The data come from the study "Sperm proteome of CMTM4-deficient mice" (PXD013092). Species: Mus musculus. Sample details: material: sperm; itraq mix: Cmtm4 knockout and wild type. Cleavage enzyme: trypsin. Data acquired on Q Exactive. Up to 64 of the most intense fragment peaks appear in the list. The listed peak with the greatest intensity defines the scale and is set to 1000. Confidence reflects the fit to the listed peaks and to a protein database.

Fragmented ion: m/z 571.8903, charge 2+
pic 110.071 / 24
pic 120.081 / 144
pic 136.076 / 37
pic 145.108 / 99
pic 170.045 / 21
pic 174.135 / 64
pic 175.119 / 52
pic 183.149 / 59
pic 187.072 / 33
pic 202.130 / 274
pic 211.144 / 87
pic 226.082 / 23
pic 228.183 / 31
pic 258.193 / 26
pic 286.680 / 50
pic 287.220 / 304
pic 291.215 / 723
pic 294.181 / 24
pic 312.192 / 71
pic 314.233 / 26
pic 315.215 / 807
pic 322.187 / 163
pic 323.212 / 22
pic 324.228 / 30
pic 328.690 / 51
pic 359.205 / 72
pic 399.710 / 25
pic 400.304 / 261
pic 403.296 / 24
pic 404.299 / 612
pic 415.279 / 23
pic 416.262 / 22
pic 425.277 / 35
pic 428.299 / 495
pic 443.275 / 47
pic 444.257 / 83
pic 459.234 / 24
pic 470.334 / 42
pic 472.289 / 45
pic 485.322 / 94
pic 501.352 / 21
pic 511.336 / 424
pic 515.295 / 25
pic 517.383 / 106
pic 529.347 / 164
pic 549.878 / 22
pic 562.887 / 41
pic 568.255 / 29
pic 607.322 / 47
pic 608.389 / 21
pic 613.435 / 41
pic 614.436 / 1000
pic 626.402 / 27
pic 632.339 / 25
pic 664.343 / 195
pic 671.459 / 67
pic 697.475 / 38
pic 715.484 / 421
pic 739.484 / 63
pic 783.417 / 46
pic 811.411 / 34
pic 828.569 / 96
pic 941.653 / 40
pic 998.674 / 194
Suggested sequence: (+144.10)-GLITPIIK(+144.10)
Chance of being right: 99%
Modified residues: an iTRAQ 4-plex tag on the N-terminus and an iTRAQ 4-plex tag on K8
Theoretical neutral mass: 1141.7678 Da
Precursor mass error: -1.5 ppm
Source protein: Pyruvate dehydrogenase protein X component, mitochondrial (Pdhx, Q8BKZ9)
Protein positions: 372-379
Organism: Mus musculus
Stretches of unproven order: none
Marked peaks: 145.108: cleaved tag, 174.135: a1+, 183.149: int. PI-CO, 202.130: b1+, 211.144: int. PI, 287.220: a2+, 291.215: y1+, 294.181: int. ITP-H2O, 312.192: int. ITP, 315.215: b2+, 324.228: int. PII, 400.304: a3+, 404.299: y2+, 425.277: int. LITP, 428.299: b3+, 501.352: a4+, 511.336: b4-H2O+, 517.383: y3+, 529.347: b4+, 562.887: parent-H2O++, 608.389: b5-H2O+, 614.436: y4+, 626.402: b5+, 697.475: y5-H2O+, 715.484: y5+, 739.484: b6+, 828.569: y6+, 941.653: y7+